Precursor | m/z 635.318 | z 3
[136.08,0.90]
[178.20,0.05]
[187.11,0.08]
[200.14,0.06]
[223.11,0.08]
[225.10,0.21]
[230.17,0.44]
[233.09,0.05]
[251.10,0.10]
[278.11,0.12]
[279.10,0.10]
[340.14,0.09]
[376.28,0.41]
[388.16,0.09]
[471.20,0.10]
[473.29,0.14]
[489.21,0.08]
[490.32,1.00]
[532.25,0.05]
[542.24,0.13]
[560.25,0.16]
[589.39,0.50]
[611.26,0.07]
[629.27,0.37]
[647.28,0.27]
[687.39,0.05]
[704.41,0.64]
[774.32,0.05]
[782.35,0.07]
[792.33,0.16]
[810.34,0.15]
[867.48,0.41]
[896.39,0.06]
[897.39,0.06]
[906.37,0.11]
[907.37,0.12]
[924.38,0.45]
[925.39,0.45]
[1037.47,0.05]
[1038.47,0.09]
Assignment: HSYTASYNIYDVNK(+229.16)
Match probability: 99%
Could also be: none
Modified residues: a TMT 6/10/11-plex tag on K14 | Bond coverage: 12 of 13 | From protein: Dipeptidyl peptidase 4 (Dpp4, P28843) | Location: 120-133 | Observed mass: 1902.932 Da | Order not shown by the fragments: H1-S2
Explained peaks: y2 at 490.32, immonium Y at 136.08, y4 at 704.41, y3 at 589.39, b8 isotope at 925.39, b8 at 924.38, cleaved tag at 230.17, y5 at 867.48, y1 at 376.28, b6-H2O at 629.27, b6 at 647.28, b2 at 225.10, b7-H2O at 792.33, b5 at 560.25, b7 at 810.34, y2-NH3 at 473.29, b5-H2O at 542.24, b8-H2O isotope at 907.37, int(YN) at 278.11, b8-H2O at 906.37, int(YD) at 279.10, b4-H2O at 471.20, int(SY) at 251.10, b3 at 388.16, int(SY-CO) at 223.11, b4 at 489.21, a7 at 782.35, a8 isotope at 897.39, a8 at 896.39, b9 at 1037.47, int(SY-H2O) at 233.09, a5 at 532.25, y4-NH3 at 687.39

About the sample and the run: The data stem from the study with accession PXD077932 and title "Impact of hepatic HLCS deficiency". Sample from Mus musculus. Recorded for this sample: run type: fraction series; material: liver; genotype: Hlcs floxed; time: 24 h fasted; tmt mix: eGFP-injected control and iCre-injected Hlcs liver knockout; fraction: 17. Cleaved with trypsin. MS/MS on Orbitrap Fusion Lumos, fragmentation by HCD.